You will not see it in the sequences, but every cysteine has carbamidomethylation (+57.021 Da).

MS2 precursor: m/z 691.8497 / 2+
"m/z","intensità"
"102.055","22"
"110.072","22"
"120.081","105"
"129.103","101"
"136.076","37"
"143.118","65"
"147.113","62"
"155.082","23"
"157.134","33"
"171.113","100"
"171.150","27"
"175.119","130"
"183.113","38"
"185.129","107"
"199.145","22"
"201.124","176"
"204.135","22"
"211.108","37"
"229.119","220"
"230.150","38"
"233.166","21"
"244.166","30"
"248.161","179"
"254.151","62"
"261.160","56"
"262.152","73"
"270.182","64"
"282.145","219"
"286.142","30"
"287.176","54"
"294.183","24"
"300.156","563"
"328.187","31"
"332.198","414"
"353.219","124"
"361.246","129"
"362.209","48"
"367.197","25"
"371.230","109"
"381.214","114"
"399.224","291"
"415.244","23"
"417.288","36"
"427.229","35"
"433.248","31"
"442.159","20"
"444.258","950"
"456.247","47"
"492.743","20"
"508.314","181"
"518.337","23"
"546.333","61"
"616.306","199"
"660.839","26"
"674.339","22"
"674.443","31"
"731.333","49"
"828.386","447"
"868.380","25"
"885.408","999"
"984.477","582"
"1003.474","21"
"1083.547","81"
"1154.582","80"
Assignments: 175.12 = y1, 444.26 = y4, 616.31 = y6, 731.33 = y7, 828.39 = y8, 885.41 = y9, 984.48 = y10, 492.74 = y10++, 1083.55 = y11, 1154.58 = y12, 229.12 = b2, 300.16 = b3, 399.22 = b4, 427.23 = y4-NH3, 868.38 = y9-NH3, 211.11 = b2-H2O, 282.15 = b3-H2O, 381.21 = b4-H2O, 102.06 = a1, 201.12 = a2, 371.23 = a4, 143.12 = internal VA-CO, 155.08 = internal GP, 171.11 = internal VA, 171.15 = internal VV-CO, 199.15 = internal VV, 254.15 = internal VGP, 270.18 = internal VAV, 353.22 = internal VVGP
Best candidate: EVAVVGPDGDPATR
Confidence: 99%
Runners-up: n/a
Mods: none
Calculated mass: 1381.6838 Da
Error: +0.8 ppm
Matched intensity: 73%
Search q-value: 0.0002
Source protein: Spermatogenesis-associated protein 20-like TRX domain-containing protein (SRIMR7_14525, A0ABY3Z4G8)
Protein positions: 600-613
Protein's organism: Streptomyces rimosus
Measured neutral mass: 1381.685 Da
Residues whose order the peaks leave open: E1-V2, G9-D10, P11-T13

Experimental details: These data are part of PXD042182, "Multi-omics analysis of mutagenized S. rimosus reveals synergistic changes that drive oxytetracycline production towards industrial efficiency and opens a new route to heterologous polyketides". The sample is from Streptomyces rimosus subsp. rimosus. Sample conditions: material: cells. Protein digestion was performed with trypsin. Mass spectrometer used: Q Exactive HF. The software merged each recognised isotope cluster into one peak at charge 1.